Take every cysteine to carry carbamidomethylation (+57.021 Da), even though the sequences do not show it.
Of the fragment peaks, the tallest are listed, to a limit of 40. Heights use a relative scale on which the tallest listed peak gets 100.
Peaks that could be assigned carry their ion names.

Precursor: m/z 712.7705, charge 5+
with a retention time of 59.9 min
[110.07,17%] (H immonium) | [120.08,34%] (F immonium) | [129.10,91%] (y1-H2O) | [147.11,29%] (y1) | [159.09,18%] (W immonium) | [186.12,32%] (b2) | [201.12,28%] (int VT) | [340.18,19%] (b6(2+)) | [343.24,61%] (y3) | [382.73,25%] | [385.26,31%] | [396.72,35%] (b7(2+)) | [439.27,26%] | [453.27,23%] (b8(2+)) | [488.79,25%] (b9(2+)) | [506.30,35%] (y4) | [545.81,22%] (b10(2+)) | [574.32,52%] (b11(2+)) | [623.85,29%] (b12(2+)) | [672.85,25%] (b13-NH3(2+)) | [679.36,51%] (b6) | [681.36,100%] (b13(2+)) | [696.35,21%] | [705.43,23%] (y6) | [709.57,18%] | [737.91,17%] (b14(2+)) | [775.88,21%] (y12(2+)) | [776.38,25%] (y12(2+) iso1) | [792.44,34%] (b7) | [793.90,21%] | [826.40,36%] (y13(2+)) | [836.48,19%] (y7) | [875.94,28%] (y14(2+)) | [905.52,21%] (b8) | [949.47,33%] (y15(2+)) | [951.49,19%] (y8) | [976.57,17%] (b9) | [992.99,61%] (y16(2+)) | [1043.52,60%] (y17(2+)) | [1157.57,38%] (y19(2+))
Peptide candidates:
1. GKVQEHLLANGVDLTSFVTHFEWDMAKYPVK, probability 99%
Modifications: none
Monoisotopic mass: 3558.7970 Da
Intensity explained: 89%
Organism: Homo sapiens

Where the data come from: Sample species: Homo sapiens. The protein sample was treated with trypsin for digestion. Fragmentation = HCD.